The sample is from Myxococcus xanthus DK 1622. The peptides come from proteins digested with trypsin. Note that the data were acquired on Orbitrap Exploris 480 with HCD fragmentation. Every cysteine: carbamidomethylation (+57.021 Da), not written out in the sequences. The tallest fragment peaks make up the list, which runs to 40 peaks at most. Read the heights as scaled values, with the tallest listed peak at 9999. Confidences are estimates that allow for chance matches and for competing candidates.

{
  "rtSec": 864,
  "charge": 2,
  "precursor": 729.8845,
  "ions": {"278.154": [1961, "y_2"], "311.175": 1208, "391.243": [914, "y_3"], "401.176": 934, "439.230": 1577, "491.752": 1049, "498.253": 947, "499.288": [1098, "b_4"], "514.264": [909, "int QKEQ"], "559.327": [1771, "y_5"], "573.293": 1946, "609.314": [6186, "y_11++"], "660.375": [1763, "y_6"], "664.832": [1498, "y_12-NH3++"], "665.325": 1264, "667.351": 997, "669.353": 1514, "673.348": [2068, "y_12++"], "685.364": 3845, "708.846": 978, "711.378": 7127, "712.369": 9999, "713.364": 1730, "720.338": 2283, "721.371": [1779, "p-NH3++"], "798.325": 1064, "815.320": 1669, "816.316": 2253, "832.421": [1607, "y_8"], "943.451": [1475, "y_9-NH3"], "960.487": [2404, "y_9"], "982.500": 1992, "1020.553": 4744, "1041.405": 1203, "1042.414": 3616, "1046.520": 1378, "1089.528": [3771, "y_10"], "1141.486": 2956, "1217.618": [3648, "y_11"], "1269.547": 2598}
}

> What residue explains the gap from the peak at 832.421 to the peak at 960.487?
A difference of 128.066 is observed; it matches glutamine (Q), residue mass 128.059.

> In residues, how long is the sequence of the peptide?
A total of 13 residues.

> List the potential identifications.
LQKEQGDTPALMK
Match confidence: very strong